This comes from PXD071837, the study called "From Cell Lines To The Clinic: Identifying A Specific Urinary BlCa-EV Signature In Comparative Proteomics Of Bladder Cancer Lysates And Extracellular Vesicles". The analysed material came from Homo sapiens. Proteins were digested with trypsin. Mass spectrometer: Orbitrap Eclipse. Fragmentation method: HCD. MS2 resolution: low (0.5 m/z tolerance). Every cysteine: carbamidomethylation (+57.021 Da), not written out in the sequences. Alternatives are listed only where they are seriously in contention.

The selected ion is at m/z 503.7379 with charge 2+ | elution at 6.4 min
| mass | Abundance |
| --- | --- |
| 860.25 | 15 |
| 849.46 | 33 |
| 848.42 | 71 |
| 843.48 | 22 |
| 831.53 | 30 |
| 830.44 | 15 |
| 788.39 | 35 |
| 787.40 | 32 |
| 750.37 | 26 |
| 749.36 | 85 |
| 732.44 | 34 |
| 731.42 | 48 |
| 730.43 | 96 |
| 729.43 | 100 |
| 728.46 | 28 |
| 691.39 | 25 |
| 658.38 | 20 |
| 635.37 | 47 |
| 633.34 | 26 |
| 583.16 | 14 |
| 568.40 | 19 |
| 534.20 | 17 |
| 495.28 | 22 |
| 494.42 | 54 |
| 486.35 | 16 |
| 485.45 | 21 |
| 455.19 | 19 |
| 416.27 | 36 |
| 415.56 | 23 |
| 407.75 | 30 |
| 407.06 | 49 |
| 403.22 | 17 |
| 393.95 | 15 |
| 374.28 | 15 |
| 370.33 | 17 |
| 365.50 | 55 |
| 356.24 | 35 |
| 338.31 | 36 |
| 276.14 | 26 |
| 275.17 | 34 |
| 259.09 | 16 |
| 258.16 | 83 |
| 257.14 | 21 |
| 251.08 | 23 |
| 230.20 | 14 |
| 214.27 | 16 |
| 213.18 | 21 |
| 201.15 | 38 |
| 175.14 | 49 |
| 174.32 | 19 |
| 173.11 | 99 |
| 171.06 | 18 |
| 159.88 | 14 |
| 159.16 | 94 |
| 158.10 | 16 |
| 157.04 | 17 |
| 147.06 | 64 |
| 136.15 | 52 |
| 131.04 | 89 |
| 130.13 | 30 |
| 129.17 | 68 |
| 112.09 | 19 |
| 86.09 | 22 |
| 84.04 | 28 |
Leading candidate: SAVNTEEEK
Estimated confidence: near certain
Precursor error: -0.2 ppm; Share of listed intensity explained: 35%; Bonds covered: 5 of 8; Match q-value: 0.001; Protein: Alpha-mannosidase 2 (MAN2A1, Q16706); Residues: 988-996; Protein's organism: Homo sapiens; Neutral mass: 1005.461 Da; Order taken from the database: S1-A2
Fragment assignments: 129.17 = y1-H2O, 131.04 = a2, 147.06 = y1, 159.16 = b2, 230.20 = a3, 258.16 = b3, 455.19 = b5-H2O, 494.42 = parent-H2O++, 534.20 = y4, 635.37 = y5, 749.36 = y6, 750.37 = y6 iso1, 830.44 = y7-H2O, 848.42 = y7, 849.46 = y7 iso1, 860.25 = b8